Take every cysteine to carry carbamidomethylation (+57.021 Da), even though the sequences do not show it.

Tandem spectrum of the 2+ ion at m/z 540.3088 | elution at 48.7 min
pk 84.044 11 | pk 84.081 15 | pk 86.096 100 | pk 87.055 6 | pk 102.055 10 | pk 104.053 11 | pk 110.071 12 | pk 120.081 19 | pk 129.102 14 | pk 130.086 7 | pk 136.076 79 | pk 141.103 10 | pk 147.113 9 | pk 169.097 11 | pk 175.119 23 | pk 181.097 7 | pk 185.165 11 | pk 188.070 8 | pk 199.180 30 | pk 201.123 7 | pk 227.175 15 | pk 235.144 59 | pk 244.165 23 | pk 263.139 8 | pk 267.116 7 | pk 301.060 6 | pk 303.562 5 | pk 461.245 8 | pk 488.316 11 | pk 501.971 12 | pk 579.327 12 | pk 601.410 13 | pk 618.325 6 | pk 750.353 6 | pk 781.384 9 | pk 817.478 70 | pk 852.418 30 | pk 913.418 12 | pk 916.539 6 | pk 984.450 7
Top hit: YVSELTLVR (very strong, 99%)
PTMs: none
Formula: C49H82N12O15
Matched intensity: 54%
Bond coverage: 5 of 8
Assignments: 84.044 imm. E-18 | 86.096 imm. L/I | 102.055 imm. E | 136.076 imm. Y | 175.119 y1 | 235.144 a2 | 263.139 b2 | 488.316 y4 | 601.410 y5 | 817.478 y7 | 916.539 y8

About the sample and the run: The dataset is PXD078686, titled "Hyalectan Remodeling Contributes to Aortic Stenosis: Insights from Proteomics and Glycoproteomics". organism=Homo sapiens. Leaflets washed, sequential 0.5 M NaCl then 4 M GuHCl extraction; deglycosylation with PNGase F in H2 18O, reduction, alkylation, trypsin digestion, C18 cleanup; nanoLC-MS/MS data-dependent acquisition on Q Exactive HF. Sample conditions: material: aortic valve leaflet; extract: 4 M guanidine hydrochloride extract (core matrisome), deglycosylated. The proteins had been digested by trypsin. Recorded with HCD fragmentation (instrument: Q Exactive HF).